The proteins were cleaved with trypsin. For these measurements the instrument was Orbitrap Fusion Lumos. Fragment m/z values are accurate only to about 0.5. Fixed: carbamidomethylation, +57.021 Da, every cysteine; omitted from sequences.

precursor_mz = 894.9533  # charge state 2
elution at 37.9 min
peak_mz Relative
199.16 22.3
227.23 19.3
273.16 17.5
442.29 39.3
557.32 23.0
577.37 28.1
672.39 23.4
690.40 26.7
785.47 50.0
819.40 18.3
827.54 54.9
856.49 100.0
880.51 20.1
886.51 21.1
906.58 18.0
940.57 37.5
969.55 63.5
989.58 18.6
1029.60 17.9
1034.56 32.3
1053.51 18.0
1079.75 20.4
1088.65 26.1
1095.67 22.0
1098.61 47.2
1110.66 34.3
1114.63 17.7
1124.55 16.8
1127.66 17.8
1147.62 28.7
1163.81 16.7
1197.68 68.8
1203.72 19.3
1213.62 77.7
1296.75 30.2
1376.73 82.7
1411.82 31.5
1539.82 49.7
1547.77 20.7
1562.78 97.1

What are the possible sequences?
LLGEYDELALDDLGPR, probability 99%

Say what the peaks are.
| m/z | ion |
|---|---|
| 856.49 | y8+ |
| 1562.78 | y14+ |
| 1376.73 | y12+ |
| 1213.62 | y11+ |
| 969.55 | y9+ |
| 785.47 | y7+ |
| 1098.61 | y10+ |
| 442.29 | y4+ |
| 672.39 | y6+ |
| 557.32 | y5+ |
| 199.16 | a2+ |
| 227.23 | b2+ |

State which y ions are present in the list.
y4, y5, y6, y7, y8, y9, y10, y11, y12 and y14.

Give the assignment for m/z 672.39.
The signal at m/z 672.39 corresponds to y6+, namely the last 6 residues (DDLGPR), charge 1+.

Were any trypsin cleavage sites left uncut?
No, none.

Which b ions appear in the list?
b2.